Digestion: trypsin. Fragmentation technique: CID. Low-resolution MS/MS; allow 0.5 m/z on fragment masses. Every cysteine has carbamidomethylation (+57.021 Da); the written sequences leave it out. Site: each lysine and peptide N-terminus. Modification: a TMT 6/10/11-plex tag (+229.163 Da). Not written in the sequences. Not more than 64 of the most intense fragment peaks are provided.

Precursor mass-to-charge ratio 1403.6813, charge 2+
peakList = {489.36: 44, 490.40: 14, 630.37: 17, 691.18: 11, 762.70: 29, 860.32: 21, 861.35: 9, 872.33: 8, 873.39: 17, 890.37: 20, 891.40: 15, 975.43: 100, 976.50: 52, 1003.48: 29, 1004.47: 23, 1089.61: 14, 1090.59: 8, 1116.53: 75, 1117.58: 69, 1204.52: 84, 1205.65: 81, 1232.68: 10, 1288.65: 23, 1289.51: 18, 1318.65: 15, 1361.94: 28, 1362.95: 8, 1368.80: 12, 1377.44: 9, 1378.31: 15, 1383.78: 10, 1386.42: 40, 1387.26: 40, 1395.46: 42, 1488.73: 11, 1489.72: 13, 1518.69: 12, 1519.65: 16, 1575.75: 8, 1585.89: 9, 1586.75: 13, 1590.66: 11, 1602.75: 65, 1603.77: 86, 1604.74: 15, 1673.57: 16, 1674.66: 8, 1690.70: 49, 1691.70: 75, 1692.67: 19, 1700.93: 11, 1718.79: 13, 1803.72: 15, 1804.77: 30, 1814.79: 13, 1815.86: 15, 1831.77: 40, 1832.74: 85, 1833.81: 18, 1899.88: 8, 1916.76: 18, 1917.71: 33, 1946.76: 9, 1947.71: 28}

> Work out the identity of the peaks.
y4: 489.36
y6 +SD: 691.18
y8 +QA: 890.37
y9 +L: 1003.48
y10 +I: 1116.53
y12 +GD: 1288.65
y14 +SL: 1488.73
y15 +N: 1602.75
y17 +ND: 1831.77
y18 +D: 1946.76
y23(2+): 1232.68
b4: 630.37
b6 +TE: 860.32
b7 +D: 975.43
b8 +N: 1089.61
b9 +D: 1204.52
b10 +N: 1318.65
b12 +SL: 1518.69
b13 +G: 1575.75
b14 +D: 1690.70
b15 +I: 1803.72
b16 +L: 1916.76
y8-H2O: 872.33
y8-NH3: 873.39
y17-NH3: 1814.79
b16-NH3: 1899.88
parent-NH3(2+): 1395.46
y4 M+1: 490.40
b6 M+1: 861.35
b7 M+1: 976.50
y9 M+1: 1004.47
b8 M+1: 1090.59
b9 M+1: 1205.65
y12 M+1: 1289.51
y14 M+1: 1489.72
y17-NH3 M+1: 1815.86

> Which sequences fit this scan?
{"LASETEDNDNSLGDILQASDNLSR": "99%"}

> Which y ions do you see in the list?
y4, y6, y8, y9, y10, y12, y14, y15, y17, y18 and y23.

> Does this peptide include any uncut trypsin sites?
None present.